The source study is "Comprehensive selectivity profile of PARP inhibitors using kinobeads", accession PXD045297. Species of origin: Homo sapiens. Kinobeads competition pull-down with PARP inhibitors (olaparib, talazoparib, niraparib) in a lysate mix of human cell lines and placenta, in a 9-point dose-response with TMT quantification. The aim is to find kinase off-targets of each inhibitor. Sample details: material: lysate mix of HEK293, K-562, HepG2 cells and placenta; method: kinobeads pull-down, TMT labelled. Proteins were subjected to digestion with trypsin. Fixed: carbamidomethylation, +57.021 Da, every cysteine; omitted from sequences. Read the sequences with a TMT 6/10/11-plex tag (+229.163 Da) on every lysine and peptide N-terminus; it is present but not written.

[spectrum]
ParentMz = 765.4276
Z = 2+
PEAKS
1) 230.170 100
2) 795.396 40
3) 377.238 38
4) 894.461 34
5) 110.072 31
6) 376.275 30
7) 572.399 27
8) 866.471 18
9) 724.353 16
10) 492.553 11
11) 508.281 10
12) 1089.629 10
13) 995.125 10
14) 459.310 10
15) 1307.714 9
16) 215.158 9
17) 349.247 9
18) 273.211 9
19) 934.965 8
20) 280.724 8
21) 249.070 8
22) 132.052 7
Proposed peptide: FMSEAVIM[Oxidation]K
How sure: 0.99
PTMs: oxidation on M8
Calculated monoisotopic mass: 1528.8399 Da
Mass error: +0.5 ppm
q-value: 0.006
From protein: Protein-tyrosine kinase 2-beta (PTK2B, Q14289)
Position in protein: 471-479
Protein's organism: Homo sapiens
Measured neutral mass: 1528.841 Da
Residues the ladder does not order: S3-E4, I7-M8
Assigned peaks:
376.275	y1
377.238	b1
508.281	b2
724.353	b4
795.396	b5
894.461	b6
459.310	y2-CH4SO
572.399	y3-CH4SO
349.247	a1
230.170	tag ion